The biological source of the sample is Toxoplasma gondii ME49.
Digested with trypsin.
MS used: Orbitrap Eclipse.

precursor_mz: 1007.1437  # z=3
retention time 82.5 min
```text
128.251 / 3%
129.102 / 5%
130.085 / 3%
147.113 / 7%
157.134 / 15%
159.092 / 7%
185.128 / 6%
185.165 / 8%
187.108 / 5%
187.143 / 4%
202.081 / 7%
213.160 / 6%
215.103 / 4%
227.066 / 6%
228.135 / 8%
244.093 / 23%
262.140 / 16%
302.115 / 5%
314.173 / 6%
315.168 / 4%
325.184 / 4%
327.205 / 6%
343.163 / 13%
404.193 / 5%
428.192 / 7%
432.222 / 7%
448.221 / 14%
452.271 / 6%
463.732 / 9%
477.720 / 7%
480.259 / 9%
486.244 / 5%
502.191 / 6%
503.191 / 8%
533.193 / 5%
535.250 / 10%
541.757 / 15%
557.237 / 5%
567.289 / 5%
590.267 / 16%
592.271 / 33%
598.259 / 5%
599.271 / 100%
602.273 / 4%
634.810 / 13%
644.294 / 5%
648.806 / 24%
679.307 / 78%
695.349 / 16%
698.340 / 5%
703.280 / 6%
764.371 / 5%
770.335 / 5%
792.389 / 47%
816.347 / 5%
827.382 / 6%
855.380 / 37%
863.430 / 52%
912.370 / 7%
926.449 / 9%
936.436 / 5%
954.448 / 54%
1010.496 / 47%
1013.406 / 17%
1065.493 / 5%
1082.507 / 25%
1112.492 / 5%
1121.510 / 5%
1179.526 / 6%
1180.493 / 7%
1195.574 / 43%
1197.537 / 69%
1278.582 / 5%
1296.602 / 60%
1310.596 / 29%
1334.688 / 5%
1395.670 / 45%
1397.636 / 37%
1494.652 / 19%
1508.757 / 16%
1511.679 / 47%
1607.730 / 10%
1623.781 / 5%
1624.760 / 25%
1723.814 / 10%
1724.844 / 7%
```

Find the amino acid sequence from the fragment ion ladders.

Precursor m/z = 1007.1437, charge = 3+, neutral mass = 3018.409 Da.

Reading from the C-terminal end, the y series starts at water plus a proton (19.018):
y1 147.113: +128.095 = K
y2 262.140: +115.027 = D
y3 448.221: +186.081 = W
y4 535.250: +87.029 = S
y5 592.271: +57.021 = G
y6 679.307: +87.036 = S
y7 792.389: +113.082 = L/I
y8 863.430: +71.041 = A
y9 1010.496: +147.066 = F
y11 1195.574: +185.078 = a gap that may be A + N, or G + Q (this step gives no order)
y12 1310.596: +115.022 = D
y13 1397.636: +87.040 = S
y14 1511.679: +114.043 = N
y15 1624.760: +113.081 = L/I
y16 1723.814: +99.054 = V
The last y ion falls 1295.60 short of MH+, which corresponds to a gap, not read here

The b ions, taken from the N-terminus, build up from a proton (1.007):
b2 185.128: +184.121 = a gap that may be A + L/I (this step gives no order)
b ion 480.259: +295.131 = a gap, not read here
b ion 567.289: +87.030 = S
b ion 695.349: +128.060 = Q
b ion 855.380: +160.031 = C(+57.02)
b ion 954.448: +99.068 = V
b ion 1082.507: +128.059 = Q
b ion 1197.537: +115.030 = D
b ion 1296.602: +99.065 = V
b ion 1395.670: +99.068 = V
b ion 1508.757: +113.087 = L/I

These singly charged ions give only part of the sequence: {184.121}{295.131}SQC[Carbamidomethyl]VQDVVLNSD{185.078}FALSGSWDK. Any L could be I.

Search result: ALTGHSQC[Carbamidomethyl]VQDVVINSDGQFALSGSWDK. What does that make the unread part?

AL accounts for the 184.121 gap (calc. 184.121).
TGH accounts for the 295.131 gap (calc. 295.128).
GQ accounts for the 185.078 gap (calc. 185.080).
The whole peptide comes to 3018.414 Da, against 3018.409 measured.

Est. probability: 99%
Ion assignments:
* 129.102 = y1-H2O
* 130.085 = y1-NH3
* 147.113 = y1
* 157.134 = a2
* 159.092 = imm W
* 185.128 = b2
* 185.165 = internal VI-CO
* 187.108 = internal DV-CO
* 202.081 = internal NS
* 213.160 = internal VI
* 215.103 = internal DV
* 228.135 = internal VQ
* 244.093 = internal QD
* 262.140 = y2
* 302.115 = internal WD
* 314.173 = internal DVV
* 315.168 = internal INS
* 325.184 = b4-H2O
* 327.205 = internal VIN
* 343.163 = internal VQD
* 404.193 = internal GQFA
* 428.192 = b8^2
* 432.222 = y8^2
* 448.221 = y3
* 480.259 = b5
* 503.191 = internal C[Carbamidomethyl]VQD
* 535.250 = y4
* 541.757 = b10^2
* 567.289 = b6
* 590.267 = b11-H2O^2
* 592.271 = y5
* 599.271 = b11^2
* 648.806 = b12^2
* 679.307 = y6
* 695.349 = b7
* 698.340 = b13^2
* 792.389 = y7
* 827.382 = a8
* 855.380 = b8
* 863.430 = y8
* 926.449 = a9
* 936.436 = b9-H2O
* 954.448 = b9
* 1010.496 = y9
* 1065.493 = b10-NH3
* 1082.507 = b10
* 1179.526 = b11-H2O
* 1180.493 = b11-NH3
* 1195.574 = y11
* 1197.537 = b11
* 1278.582 = b12-H2O
* 1296.602 = b12
* 1310.596 = y12
* 1395.670 = b13
* 1397.636 = y13
* 1494.652 = y14-NH3
* 1508.757 = b14
* 1511.679 = y14
* 1607.730 = y15-NH3
* 1624.760 = y15
* 1723.814 = y16